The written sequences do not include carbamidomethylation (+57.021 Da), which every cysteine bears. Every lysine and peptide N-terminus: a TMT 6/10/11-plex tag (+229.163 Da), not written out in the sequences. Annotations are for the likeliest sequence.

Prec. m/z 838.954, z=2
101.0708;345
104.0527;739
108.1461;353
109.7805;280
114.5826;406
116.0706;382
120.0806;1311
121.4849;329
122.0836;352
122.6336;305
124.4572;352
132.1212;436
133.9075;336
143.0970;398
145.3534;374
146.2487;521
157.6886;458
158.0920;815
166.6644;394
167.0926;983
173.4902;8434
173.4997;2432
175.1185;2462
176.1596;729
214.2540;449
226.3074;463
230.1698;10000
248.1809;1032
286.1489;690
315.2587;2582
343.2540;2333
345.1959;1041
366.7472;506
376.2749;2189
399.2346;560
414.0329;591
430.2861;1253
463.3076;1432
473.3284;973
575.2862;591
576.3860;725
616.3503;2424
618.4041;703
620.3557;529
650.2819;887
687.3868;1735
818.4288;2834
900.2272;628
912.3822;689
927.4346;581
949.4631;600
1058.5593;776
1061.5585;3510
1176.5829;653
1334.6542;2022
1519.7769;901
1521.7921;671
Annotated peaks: cleaved tag 230.1698 | y10+ 1061.5585 | b6+ 818.4288 | a1+ 315.2587 | y1+ 175.1185 | b4+ 616.3503 | b1+ 343.2540 | y13+ 1334.6542 | b5+ 687.3868 | b2+ 430.2861 | a3+ 473.3284 | y1-NH3+ 158.0920 | imm(M) 104.0527 | y3-NH3+ 286.1489 | y11+ 1176.5829 | b7+ 949.4631 | y4-NH3+ 399.2346 | imm(Q) 101.0708
Assignment: ISADAMMQALLGAR (prob. 0.99)
Molecular formula: C68[13C]4H126N19[15N]O21S2 | Monoisotopic mass: 1675.8952 Da | Explained intensity: 51% | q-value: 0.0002 | Order not fixed by the main ion series: Q8-A13

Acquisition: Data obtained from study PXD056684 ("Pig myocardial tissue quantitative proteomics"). The biological material was derived from Sus scrofa domesticus. Conditions of this sample: strain: Large White; material: myocardial tissue. Proteolysis: trypsin. Mass spectrometer: Orbitrap Fusion. Fragmentation method: HCD.